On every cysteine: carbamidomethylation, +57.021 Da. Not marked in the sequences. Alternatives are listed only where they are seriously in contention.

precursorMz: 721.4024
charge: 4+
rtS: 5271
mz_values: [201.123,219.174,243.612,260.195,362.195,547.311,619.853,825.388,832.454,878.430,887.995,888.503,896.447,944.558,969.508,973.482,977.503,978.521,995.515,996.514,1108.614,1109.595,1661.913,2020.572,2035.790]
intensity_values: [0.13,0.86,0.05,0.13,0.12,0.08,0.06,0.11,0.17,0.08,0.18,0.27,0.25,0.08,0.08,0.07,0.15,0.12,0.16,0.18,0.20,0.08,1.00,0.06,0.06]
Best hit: SALSGHLETVILGLLK[Dimethyl]TPAQYDASELK, doubtful, 35%
Observed mass: 2881.580 Da
Peak annotations: 201.123: int. LS; 260.195: y2; 547.311: y5; 825.388: y7; 878.430: b9-H2O; 887.995: y16++; 888.503: y16++ iso1; 896.447: b9; 944.558: y17++; 977.503: b10-H2O; 995.515: b10; 996.514: b10 iso1; 1108.614: b11; 1661.913: y15

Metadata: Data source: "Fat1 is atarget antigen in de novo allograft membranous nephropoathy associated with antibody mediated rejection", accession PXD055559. The sample under study is from Homo sapiens. Recorded for this sample: material: kidney allograft glomeruli (laser-microdissected, FFPE). Enzyme: trypsin. Data acquired on Q Exactive.